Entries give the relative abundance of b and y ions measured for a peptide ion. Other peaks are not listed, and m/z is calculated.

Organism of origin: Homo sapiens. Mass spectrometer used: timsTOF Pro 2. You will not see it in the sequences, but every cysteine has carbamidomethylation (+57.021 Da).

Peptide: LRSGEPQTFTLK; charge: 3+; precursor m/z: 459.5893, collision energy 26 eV
[
[270.192,86] b2
[305.184,76] y5^2+
[320.674,36] b6^2+
[361.245,11] y3
[414.246,27] b4
[508.313,46] y4
[543.289,100] b5
[609.361,79] y5
[640.341,43] b6
[737.419,51] y6
[768.400,24] b7
[834.472,51] y7
]

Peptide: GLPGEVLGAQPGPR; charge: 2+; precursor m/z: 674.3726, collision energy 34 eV
[
[426.246,35] y4
[454.230,100] b5
[682.363,74] y7
[795.447,35] y8
[894.516,52] y9
[1080.580,42] y11
[1177.632,23] y12
]

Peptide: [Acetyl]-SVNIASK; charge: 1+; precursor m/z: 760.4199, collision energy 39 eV
[
[229.118,100] b2
[305.182,44] y3
[343.161,87] b3
[418.266,14] y4
[456.245,67] b4
[527.282,31] b5
[532.309,64] y5
[614.314,48] b6
]

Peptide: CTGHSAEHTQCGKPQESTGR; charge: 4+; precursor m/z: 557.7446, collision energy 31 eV
[
[333.188,15] y3
[420.220,29] y4
[549.263,36] y5
[663.751,62] b12^2+
[743.278,77] b7
[774.374,92] y7
[959.490,100] y9
]

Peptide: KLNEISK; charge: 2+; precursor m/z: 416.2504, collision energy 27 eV
[
[234.145,22] y2
[347.229,63] y3
[356.229,27] b3
[476.271,62] y4
[485.272,27] b4
[590.314,100] y5
[598.356,73] b5
[685.388,40] b6
[703.398,95] y6
]